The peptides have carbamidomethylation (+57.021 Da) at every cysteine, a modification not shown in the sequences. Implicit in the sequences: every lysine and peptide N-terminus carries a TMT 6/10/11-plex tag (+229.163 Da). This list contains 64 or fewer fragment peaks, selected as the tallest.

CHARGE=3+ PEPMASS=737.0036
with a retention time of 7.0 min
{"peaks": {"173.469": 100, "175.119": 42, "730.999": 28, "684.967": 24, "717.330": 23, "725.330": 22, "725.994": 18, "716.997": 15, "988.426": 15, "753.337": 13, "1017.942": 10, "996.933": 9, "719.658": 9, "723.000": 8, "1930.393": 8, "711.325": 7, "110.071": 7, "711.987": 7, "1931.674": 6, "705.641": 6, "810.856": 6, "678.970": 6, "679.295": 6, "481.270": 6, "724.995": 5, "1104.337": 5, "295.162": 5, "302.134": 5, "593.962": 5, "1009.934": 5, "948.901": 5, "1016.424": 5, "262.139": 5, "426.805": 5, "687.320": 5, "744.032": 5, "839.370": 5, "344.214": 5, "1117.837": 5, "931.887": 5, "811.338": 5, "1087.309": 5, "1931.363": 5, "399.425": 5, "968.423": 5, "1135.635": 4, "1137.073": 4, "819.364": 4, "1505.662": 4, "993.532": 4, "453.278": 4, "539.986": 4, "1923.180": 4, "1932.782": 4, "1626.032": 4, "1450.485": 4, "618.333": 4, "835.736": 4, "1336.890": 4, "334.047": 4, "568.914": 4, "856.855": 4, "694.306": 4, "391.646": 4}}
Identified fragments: 175.119 is y1 +R; 295.162 is y5++; 344.214 is b1 +N; 481.270 is b2 +H; 618.333 is b3 +H; 1505.662 is b11; 753.337 is b11++; 810.856 is b12++ +D; 839.370 is b13++ +G; 1017.942 is b16++ +SNR; 687.320 is y6-NH3; 453.278 is a2; 730.999 is precursor-H2O+++; 110.071 is immonium H
Ranking:
- NHHHGQGQWGDDGSNRR + a sodium ion in place of a proton (+21.982 Da) (site open): possible, 40%
- other: possible, 60%
Neutral mass: 2207.989 Da

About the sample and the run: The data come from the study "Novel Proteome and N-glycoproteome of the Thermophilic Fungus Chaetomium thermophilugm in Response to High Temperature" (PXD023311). organism=Thermochaetoides thermophila. Conditions of this sample: strain: CGMCC 3.17990; material: mycelium; medium: CCM medium; time: 3 days growth; temperature: 30, 50 and 55 °C mixed in one TMT set; fraction: 4. Protease: trypsin. Note that the data were acquired on Q Exactive Plus with HCD fragmentation.